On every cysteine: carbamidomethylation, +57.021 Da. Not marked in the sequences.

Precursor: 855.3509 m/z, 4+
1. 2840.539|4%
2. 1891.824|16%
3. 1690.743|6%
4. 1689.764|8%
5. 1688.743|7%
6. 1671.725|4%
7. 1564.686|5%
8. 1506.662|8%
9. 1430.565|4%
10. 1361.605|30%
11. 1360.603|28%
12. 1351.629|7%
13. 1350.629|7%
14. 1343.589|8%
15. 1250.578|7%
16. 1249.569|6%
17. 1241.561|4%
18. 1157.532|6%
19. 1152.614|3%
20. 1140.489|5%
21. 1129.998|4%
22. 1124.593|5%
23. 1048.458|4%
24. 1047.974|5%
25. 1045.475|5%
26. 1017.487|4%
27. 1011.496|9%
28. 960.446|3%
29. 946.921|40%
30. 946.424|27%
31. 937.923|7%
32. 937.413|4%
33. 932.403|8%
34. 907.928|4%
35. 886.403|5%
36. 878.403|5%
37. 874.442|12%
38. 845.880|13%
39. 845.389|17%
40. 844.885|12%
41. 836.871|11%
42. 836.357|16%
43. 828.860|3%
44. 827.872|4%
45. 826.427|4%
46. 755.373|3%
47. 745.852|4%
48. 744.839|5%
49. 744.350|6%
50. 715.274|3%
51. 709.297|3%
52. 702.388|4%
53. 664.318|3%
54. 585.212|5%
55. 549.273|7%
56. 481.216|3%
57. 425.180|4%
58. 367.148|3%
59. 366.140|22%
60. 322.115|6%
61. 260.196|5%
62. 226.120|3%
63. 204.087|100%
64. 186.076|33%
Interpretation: SNHTGFLHMDCEIK carrying about 1728 Da of N-glycan of unsettled composition, taking the precursor as the M+2 isotope peak (90%)
Precursor neutral mass: 3417.374 Da
Matched peaks:
260.196  y2+
549.273  y4+
932.403  y7+
1045.475  y8+
1249.569  y10+
1350.629  y11+
744.350  y12++
1140.489  b10+
715.274  b12++
322.115  b3-NH3+
186.076  HexNAc-H2O
204.087  HexNAc
366.140  HexHexNAc
844.885  Y0++
946.424  Y1++
1047.974  Y2++
1688.743  Y0+
1891.824  Y1+
845.389  Y0++ isotope
946.921  Y1++ isotope
1250.578  y10+ isotope
1351.629  y11+ isotope

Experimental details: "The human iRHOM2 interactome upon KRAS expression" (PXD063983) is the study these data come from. The sample comes from Homo sapiens. The sample: material: cells (anti-HA immunoprecipitate); genotype: HA-iRhom2 wild type; treatment: KRAS G12V expression; medium: DMEM high glucose with 10% FBS; extract: anti-HA pull-down, on-bead tryptic digest. The protein sample was treated with trypsin for digestion. Acquisition details: instrument Q Exactive, fragmentation HCD.